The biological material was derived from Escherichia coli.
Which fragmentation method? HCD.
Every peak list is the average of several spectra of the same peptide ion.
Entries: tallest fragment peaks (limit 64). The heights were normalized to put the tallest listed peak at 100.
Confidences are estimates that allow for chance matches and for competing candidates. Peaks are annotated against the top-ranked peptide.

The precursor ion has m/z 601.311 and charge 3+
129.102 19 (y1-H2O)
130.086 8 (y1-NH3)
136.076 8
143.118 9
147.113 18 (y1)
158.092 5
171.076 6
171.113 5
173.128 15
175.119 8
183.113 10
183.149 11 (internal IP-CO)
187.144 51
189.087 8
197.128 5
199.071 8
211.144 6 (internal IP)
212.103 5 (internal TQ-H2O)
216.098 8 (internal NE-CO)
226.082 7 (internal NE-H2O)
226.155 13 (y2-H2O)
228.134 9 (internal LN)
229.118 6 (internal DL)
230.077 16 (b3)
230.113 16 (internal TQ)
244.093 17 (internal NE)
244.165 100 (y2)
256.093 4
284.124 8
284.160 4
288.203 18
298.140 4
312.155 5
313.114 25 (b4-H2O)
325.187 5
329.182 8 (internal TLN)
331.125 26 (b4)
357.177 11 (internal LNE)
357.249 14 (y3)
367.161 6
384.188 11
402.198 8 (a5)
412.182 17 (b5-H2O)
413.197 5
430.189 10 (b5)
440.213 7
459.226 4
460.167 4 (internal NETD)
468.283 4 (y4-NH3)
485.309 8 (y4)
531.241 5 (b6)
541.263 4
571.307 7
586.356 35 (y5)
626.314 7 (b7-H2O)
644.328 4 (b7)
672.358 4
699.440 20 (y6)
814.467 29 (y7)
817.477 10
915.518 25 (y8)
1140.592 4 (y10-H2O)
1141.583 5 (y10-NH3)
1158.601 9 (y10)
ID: GGDTVTLNETDLTQIPK
Chance of being right: 99%
Chemical formula: C76H128N20O30
Theoretical neutral mass: 1800.9105 Da
Intensity explained: 69%
Source protein: Acid stress chaperone HdeB (hdeB, P0AET2)
Residues: 66-82